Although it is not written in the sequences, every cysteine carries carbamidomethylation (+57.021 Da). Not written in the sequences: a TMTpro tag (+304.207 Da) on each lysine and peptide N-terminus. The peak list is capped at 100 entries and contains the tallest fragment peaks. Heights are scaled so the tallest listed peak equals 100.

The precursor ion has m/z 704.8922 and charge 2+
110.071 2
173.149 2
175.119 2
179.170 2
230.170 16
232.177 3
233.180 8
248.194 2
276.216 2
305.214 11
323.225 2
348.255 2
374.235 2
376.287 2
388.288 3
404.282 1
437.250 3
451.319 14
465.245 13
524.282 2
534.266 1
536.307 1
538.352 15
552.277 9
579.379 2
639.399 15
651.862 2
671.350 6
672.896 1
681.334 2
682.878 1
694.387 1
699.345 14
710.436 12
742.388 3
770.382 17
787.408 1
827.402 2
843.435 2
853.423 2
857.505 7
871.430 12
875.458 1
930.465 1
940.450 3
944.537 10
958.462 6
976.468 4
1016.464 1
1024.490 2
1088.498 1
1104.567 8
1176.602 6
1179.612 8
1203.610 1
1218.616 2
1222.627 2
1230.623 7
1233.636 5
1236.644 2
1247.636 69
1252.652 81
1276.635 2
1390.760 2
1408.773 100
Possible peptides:
1. CSFATSK: confident
Modifications: only the fixed ones
Formula: C49[13C]14H103N11[15N]4O18S
Monoisotopic mass: 1407.7677 Da
Bond coverage: 6 of 6
Source protein: Reticulon (RTN1, A0A9F2WD47)
Precursor neutral mass: 1407.770 Da
Residues the ladder does not order: none
Annotation:
y1	451.319
y2	538.352
y3	639.399
y4	710.436
y5	857.505
y6	944.537
b1	465.245
b2	552.277
b3	699.345
b4	770.382
b5	871.430
b6	958.462
b2-H2O	534.266
b3-H2O	681.334
b5-H2O	853.423
b6-H2O	940.450
a1	437.250
a2	524.282
a3	671.350
a4	742.388
a5	843.435
a6	930.465
parent	1408.773
cleaved tag	305.214

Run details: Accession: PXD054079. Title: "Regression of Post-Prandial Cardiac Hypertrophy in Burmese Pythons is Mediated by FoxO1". The sample was taken from Python bivittatus. The sample: material: heart ventricle tissue; mixed: pooled feeding timepoints (TMT multiplex). Protease used: trypsin. Analysis was carried out on Q Exactive HF-X. These are deconvoluted peaks, so an ion of higher charge, the precursor included, can appear at its 1+ m/z.